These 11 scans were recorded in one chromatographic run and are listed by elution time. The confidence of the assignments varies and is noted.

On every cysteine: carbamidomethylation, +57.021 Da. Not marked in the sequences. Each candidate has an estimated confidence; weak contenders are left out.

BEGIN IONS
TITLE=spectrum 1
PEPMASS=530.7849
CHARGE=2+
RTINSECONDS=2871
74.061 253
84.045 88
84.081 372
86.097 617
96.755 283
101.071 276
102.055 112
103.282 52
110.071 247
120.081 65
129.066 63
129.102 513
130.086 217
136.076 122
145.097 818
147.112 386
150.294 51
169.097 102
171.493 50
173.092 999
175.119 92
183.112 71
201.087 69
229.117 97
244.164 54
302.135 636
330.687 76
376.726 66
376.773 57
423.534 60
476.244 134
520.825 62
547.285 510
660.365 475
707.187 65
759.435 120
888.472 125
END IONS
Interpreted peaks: 74.061 (a(1)); 84.045 (imm E-H2O); 84.081 (imm K-NH3); 86.097 (imm L/I); 101.071 (imm Q); 102.055 (imm E); 129.102 (y(1)-H2O); 130.086 (y(1)-NH3); 145.097 (a(2)); 147.112 (y(1)); 173.092 (b(2)); 201.087 (internal-AE); 229.117 (internal-EV); 302.135 (b(3)); 330.687 (y(6)^2); 476.244 (y(4)); 547.285 (y(5)); 660.365 (y(6)); 759.435 (y(7)); 888.472 (y(8))
Assignment: TAEVIANQSK
Confidence in the match: confident, 99%
Matched intensity: 82% | Measured neutral mass: 1059.555 Da

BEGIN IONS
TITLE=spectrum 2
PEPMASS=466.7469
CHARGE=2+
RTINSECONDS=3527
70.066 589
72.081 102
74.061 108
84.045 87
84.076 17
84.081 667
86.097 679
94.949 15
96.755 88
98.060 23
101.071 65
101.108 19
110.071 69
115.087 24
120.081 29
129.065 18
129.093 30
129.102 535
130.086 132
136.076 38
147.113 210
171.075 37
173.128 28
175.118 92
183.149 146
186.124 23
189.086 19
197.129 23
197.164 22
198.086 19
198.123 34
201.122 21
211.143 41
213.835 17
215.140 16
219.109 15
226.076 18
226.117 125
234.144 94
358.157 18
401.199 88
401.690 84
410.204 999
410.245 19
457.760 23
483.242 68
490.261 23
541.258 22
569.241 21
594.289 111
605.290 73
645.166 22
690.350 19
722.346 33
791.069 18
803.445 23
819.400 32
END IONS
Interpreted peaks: 70.066 (imm P); 84.045 (imm Q-NH3); 84.081 (imm K-NH3); 86.097 (imm L/I); 101.071 (imm Q); 101.108 (imm K); 129.102 (y(1)-H2O); 130.086 (y(1)-NH3); 147.113 (y(1)); 173.128 (internal-LS-CO); 183.149 (a(2)); 198.123 (internal-PQ-CO); 201.122 (internal-LS); 211.143 (b(2)); 226.117 (internal-PQ); 234.144 (y(2)); 401.199 (y(7)-H2O^2); 401.690 (y(7)-NH3^2); 410.204 (y(7)^2); 569.241 (b(5)-NH3); 594.289 (y(5)); 722.346 (y(6)); 819.400 (y(7))
Assignment: LPQSCLSK
Confidence in the match: probable, 95%
Matched intensity: 80% | Measured neutral mass: 931.479 Da

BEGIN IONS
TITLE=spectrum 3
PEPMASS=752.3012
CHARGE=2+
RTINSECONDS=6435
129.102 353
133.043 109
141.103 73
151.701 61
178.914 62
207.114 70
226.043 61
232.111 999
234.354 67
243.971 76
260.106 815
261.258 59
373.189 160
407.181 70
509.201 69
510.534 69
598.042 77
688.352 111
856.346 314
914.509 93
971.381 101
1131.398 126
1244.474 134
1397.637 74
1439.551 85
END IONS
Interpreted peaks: 129.102 (y(1)-H2O); 133.043 (a(1)); 232.111 (a(2)); 260.106 (b(2)); 373.189 (b(3)); 509.201 (y(4)); 856.346 (y(7)); 971.381 (y(8)); 1131.398 (y(9)); 1244.474 (y(10))
Assignment: CVICDPSYCSDK
Confidence in the match: probable, 90%
Matched intensity: 74% | Measured neutral mass: 1502.588 Da

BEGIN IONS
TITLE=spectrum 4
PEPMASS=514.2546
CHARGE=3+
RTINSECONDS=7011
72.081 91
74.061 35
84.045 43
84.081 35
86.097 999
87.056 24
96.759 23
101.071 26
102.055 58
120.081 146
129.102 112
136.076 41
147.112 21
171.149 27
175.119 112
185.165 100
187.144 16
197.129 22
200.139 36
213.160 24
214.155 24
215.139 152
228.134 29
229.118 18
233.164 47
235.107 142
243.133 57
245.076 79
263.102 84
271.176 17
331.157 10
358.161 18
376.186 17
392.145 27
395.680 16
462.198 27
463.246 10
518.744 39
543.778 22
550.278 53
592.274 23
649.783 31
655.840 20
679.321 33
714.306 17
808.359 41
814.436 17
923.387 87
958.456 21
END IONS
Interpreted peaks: 74.061 (y(1)^2); 84.045 (imm E-H2O); 84.081 (imm K-NH3); 86.097 (imm L/I); 87.056 (a(1)); 101.071 (imm Q); 102.055 (imm E); 129.102 (y(1)-H2O); 136.076 (imm Y); 147.112 (y(1)); 200.139 (a(2)); 228.134 (b(2)); 592.274 (b(5))
Assignment: NLSYNTTEETLQK
Confidence in the match: likely, 80%
Next best: other (unlikely, 20%)
Measured neutral mass: 1539.742 Da
Apparently also in the isolation window: IEDFIDEESCKR (3+, m/z 514.24): 175.119 (y(1)); 243.133 (b(2)); 358.161 (b(3)); 463.246 (y(3)); 550.278 (y(4)); 679.321 (y(5)); 808.359 (y(6)); 923.387 (y(7))

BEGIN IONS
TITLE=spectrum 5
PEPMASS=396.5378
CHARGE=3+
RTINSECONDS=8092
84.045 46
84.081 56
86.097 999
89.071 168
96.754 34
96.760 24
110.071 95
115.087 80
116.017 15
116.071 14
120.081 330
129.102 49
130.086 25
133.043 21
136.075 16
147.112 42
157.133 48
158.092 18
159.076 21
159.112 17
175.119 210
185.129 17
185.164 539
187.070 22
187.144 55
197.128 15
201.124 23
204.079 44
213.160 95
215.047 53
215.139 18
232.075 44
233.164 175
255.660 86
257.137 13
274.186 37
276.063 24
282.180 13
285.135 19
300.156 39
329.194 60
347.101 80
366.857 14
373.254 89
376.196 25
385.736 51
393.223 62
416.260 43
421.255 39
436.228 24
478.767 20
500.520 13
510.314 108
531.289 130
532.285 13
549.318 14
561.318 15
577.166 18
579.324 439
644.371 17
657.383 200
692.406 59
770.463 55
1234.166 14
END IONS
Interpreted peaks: 86.097 (imm L/I); 110.071 (imm H); 120.081 (imm F); 133.043 (imm C(cam)); 157.133 (internal-AI-CO); 158.092 (y(1)-NH3); 159.076 (internal-DA-CO); 175.119 (y(1)); 185.129 (internal-AI); 187.070 (internal-DA); 204.079 (a(2)); 232.075 (b(2)); 255.660 (y(4)^2); 257.137 (internal-FH-CO); 274.186 (y(2)); 276.063 (internal-CD); 285.135 (internal-FH); 300.156 (internal-DAI); 329.194 (y(5)^2); 347.101 (b(3)); 373.254 (y(3)); 385.736 (y(6)^2); 421.255 (y(7)^2); 478.767 (y(8)^2); 510.314 (y(4)); 657.383 (y(5)); 770.463 (y(6))
Assignment: ACDAIFHVVR
Confidence in the match: confident, 99%
Matched intensity: 53% | Measured neutral mass: 1186.592 Da

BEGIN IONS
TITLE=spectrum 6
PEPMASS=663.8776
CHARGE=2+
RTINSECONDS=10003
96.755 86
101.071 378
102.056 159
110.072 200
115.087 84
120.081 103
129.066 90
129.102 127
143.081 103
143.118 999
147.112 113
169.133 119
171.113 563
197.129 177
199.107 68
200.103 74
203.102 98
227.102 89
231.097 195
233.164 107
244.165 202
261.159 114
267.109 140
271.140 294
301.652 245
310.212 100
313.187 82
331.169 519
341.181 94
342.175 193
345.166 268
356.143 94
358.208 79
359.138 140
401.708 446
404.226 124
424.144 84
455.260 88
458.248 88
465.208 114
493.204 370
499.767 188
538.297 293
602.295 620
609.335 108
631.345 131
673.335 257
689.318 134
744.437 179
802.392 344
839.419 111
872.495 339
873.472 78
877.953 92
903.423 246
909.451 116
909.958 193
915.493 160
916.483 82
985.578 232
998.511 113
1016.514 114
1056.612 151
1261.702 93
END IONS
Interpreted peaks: 101.071 (imm Q); 115.087 (a(2)); 143.081 (b(2)); 271.140 (b(3)); 342.175 (b(4)); 404.226 (y(4)); 455.260 (b(5)); 631.345 (y(6)); 744.437 (y(7)); 872.495 (y(8)); 985.578 (y(9)); 1056.612 (y(10))
Assignment: AAQALQLNISAAR
Confidence in the match: confident, 99%
Matched intensity: 19% | Measured neutral mass: 1325.741 Da

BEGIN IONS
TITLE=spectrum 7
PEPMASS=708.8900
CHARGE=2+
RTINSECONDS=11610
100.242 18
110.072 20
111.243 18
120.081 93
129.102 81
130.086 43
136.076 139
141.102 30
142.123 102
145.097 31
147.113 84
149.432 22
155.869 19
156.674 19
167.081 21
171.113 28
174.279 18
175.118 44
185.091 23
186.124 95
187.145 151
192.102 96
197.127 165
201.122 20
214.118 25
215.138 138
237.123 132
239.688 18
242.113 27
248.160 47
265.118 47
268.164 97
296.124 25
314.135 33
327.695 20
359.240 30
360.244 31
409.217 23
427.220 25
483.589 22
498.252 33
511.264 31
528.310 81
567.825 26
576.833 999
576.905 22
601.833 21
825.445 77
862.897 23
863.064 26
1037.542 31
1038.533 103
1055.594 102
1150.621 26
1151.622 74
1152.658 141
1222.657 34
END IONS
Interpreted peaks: 129.102 (y(1)-H2O); 130.086 (y(1)-NH3); 136.076 (imm Y); 147.113 (y(1)); 237.123 (a(2)); 248.160 (y(2)); 265.118 (b(2)); 528.310 (y(9)^2); 567.825 (y(10)-H2O^2); 576.833 (y(10)^2); 1152.658 (y(10))
Assignment: YTPPEQLLINTK
Confidence in the match: probable, 90%
Matched intensity: 46% | Measured neutral mass: 1415.765 Da

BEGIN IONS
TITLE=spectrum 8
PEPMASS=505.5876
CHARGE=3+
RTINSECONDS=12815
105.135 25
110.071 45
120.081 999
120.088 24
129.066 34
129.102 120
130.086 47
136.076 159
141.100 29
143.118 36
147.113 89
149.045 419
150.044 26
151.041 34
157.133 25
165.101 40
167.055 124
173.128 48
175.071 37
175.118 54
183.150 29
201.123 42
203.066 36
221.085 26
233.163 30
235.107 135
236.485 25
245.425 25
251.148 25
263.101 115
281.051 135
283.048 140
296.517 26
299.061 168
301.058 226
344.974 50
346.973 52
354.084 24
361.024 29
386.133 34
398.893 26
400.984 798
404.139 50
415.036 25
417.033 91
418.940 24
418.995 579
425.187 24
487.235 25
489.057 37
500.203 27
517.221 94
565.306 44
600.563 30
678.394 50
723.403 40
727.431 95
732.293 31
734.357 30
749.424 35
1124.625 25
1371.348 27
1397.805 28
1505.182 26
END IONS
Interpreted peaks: 120.081 (imm F); 129.102 (y(1)-H2O); 130.086 (y(1)-NH3); 136.076 (imm Y); 147.113 (y(1)); 175.071 (a(2)); 203.066 (b(2)); 386.133 (b(4)-H2O); 404.139 (b(4)); 500.203 (b(5)-NH3); 517.221 (b(5)); 723.403 (y(6))
Assignment: DSSNIFQYQATIK
Confidence in the match: probable, 90%
Matched intensity: 29% | Measured neutral mass: 1513.741 Da

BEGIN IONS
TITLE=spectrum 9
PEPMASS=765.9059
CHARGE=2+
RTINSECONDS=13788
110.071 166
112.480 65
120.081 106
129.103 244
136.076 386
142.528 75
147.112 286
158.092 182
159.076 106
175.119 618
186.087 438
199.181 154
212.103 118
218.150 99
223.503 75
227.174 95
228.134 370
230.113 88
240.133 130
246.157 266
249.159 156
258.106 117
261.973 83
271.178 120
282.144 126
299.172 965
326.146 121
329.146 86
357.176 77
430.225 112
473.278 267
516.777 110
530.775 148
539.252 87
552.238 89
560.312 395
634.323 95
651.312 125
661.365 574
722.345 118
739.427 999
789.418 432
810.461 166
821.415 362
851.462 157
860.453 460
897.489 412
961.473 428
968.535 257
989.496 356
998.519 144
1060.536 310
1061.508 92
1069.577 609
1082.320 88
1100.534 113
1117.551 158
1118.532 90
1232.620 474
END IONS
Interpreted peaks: 136.076 (imm Y); 158.092 (a(2)); 159.076 (internal-AS); 175.119 (y(1)); 186.087 (b(2)); 212.103 (internal-ASA-H2O); 230.113 (internal-ASA); 240.133 (internal-APA); 271.178 (a(3)); 282.144 (b(3)-NH3); 299.172 (b(3)); 634.323 (b(6)); 739.427 (y(6)); 810.461 (y(7)); 897.489 (y(8)); 968.535 (y(9)); 1069.577 (y(10)); 1232.620 (y(11))
Assignment: NALYTASAPAPLWR
Confidence in the match: confident, 99%
Matched intensity: 44% | Measured neutral mass: 1529.797 Da
Apparently also in the isolation window: DALDHVAVGTVVQEAQTSNIAR (3+, m/z 765.40): 246.157 (y(2)); 552.238 (b(5)); 560.312 (y(5)); 651.312 (b(6)); 661.365 (y(6)); 722.345 (b(7)); 789.418 (y(7)); 821.415 (b(8)); 860.453 (y(8)); 989.496 (y(9)); 1117.551 (y(10))

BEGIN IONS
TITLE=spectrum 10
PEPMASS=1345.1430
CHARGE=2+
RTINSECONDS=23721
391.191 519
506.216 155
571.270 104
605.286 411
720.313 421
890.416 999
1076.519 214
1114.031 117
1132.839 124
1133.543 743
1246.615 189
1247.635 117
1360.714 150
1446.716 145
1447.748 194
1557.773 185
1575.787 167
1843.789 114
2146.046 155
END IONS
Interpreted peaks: 391.191 (y(3)); 506.216 (y(4)); 571.270 (internal-PSASDI); 605.286 (y(5)); 720.313 (y(6)); 890.416 (y(8)); 1076.519 (y(10)); 1133.543 (y(11)); 1246.615 (y(12)); 1446.716 (y(14)); 1557.773 (y(15)-H2O); 1575.787 (y(15)); 2146.046 (y(21))
Assignment: LGGNDSPSASDIESILGSVGIDVDSER
Confidence in the match: probable, 90%
Matched intensity: 84% | Measured neutral mass: 2688.271 Da

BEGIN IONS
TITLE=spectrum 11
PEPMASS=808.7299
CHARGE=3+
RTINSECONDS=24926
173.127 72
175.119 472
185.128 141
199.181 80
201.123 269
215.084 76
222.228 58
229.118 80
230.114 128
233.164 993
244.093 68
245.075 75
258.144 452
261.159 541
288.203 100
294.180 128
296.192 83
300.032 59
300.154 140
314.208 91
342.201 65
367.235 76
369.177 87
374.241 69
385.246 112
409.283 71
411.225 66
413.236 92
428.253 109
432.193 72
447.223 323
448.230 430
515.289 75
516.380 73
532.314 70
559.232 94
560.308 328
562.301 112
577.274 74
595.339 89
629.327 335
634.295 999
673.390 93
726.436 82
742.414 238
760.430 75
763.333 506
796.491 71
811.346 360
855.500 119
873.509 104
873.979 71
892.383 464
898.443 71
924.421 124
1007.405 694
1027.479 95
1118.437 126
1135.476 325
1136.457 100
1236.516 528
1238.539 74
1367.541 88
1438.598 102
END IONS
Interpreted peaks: 173.127 (internal-IS-CO); 175.119 (y(1)); 185.128 (internal-LA); 201.123 (internal-IS); 229.118 (internal-DI); 230.114 (internal-TQ); 233.164 (a(2)); 244.093 (internal-QD); 245.075 (internal-DE); 261.159 (b(2)); 288.203 (y(2)); 300.154 (internal-LAD); 314.208 (internal-IIS); 342.201 (internal-DII); 385.246 (internal-SILA); 413.236 (internal-LADI); 432.193 (internal-AMTQ); 447.223 (b(4)); 448.230 (y(3)); 532.314 (a(5)); 559.232 (y(9)-H2O^2); 560.308 (b(5)); 577.274 (y(4)); 634.295 (y(5)); 673.390 (b(6)); 742.414 (b(7)-H2O); 760.430 (b(7)); 763.333 (y(6)); 855.500 (b(8)-H2O); 873.509 (b(8)); 892.383 (y(7)); 924.421 (y(16)-NH3^2); 1007.405 (y(8)); 1118.437 (y(9)-NH3); 1135.476 (y(9)); 1236.516 (y(10)); 1367.541 (y(11)); 1438.598 (y(12))
Assignment: FLADIISILAMTQDEEGECLR
Confidence in the match: confident, 99%
Matched intensity: 76% | Measured neutral mass: 2423.168 Da

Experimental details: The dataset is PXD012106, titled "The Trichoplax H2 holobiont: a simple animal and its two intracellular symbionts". The sample was prepared from Trichoplax sp. H2. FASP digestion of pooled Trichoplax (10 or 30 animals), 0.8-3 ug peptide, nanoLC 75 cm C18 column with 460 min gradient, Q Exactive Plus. The sample: material: whole animals. Proteolytic enzyme: trypsin. Fragment ions were generated by HCD.